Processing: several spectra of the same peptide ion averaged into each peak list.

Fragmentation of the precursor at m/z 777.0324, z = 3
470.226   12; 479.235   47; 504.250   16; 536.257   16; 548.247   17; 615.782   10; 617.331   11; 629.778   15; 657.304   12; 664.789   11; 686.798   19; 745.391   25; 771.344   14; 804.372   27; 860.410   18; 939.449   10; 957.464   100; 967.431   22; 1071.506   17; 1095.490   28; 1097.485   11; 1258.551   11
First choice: GWYHLFYQYNPDGAIWGNK
Probability: 99%
Close rivals: -
Mods: none | Elemental formula: C113H145N27O28 | Theoretical neutral mass: 2328.0752 Da | Matched intensity: 93%
Fragment matches:
470.226   12 (y9-H2O^2+); 479.235   47 (y9^2+); 504.250   16 (y4); 536.257   16 (y10^2+); 548.247   17 (b8^2+); 615.782   10 (?); 617.331   11 (y5); 629.778   15 (b9^2+); 657.304   12 (b5); 664.789   11 (?); 686.798   19 (b10^2+); 745.391   25 (y7); 771.344   14 (precursor-NH3^3+); 804.372   27 (b6); 860.410   18 (y8); 939.449   10 (y9-H2O); 957.464   100 (y9); 967.431   22 (b7); 1071.506   17 (y10); 1095.490   28 (b8); 1097.485   11 (?); 1258.551   11 (b9)

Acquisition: Taxon: Zea mays. The technique used to fragment the peptides was CID.